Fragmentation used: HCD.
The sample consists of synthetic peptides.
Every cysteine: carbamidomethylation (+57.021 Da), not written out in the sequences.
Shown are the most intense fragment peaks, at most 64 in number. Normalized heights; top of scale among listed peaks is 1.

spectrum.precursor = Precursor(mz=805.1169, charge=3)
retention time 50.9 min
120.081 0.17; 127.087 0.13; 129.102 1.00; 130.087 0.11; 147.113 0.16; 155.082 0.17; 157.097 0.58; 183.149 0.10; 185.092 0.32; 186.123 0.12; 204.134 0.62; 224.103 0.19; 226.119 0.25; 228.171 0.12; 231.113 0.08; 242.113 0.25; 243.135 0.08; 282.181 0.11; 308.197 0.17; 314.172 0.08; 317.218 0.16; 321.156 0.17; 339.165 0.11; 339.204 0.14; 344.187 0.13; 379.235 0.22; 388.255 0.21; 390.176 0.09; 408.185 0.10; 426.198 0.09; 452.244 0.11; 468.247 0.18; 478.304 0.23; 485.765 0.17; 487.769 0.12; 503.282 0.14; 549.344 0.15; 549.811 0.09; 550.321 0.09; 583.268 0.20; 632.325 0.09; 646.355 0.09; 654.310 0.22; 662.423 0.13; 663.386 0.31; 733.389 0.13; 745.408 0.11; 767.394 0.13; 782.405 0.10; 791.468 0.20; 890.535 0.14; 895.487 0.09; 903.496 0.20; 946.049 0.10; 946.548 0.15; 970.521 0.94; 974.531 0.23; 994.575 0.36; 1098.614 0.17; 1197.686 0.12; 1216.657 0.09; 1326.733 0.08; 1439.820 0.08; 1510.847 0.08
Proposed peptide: SPGPSPPIAVALEVKPQLEDAIGK [98%]
PTMs: none | Elemental formula: C109H181N27O34 | Error: +1.0 ppm | Precursor neutral mass: 2412.329 Da | Order not fixed by the main ion series: S1-P2, P7-I8, A9-V10, P16-Q17
Marked peaks: 129.102 is y1-H2O+, 970.521 is y9+, 204.134 is y2+, 157.097 is a2+, 994.575 is y19++, 185.092 is b2+, 242.113 is b3+, 226.119 is int. PQ, 478.304 is int. PPIAV, 974.531 is b11+, 654.310 is int. PQLEDA, 379.235 is int. PPIA, 388.255 is y4+, 903.496 is b10+, 224.103 is b3-H2O+, 468.247 is int. PQLE, 321.156 is b4-H2O+, 1098.614 is y10+, 485.765 is y9++, 155.082 is int. PG, 308.197 is int. PPI, 317.218 is y3+, 147.113 is y1+, 549.344 is int. PPIAVA, 946.548 is y18++ M+1, 339.204 is int. PQL, 503.282 is y5+, 127.087 is int. PG-CO, 733.389 is b8+, 1197.686 is y11+, 186.123 is y2-H2O+, 228.171 is int. VK, 745.408 is y7+, 339.165 is b4+, 282.181 is int. PIA, 130.087 is y1-NH3+, 408.185 is b5-H2O+, 946.049 is y18++, 632.325 is y6+, 1216.657 is b13+, 549.811 is y10++, 426.198 is b5+, 1326.733 is y12+, 1439.820 is y13+, 1510.847 is y14+, 243.135 is int. LE, 314.172 is int. ALE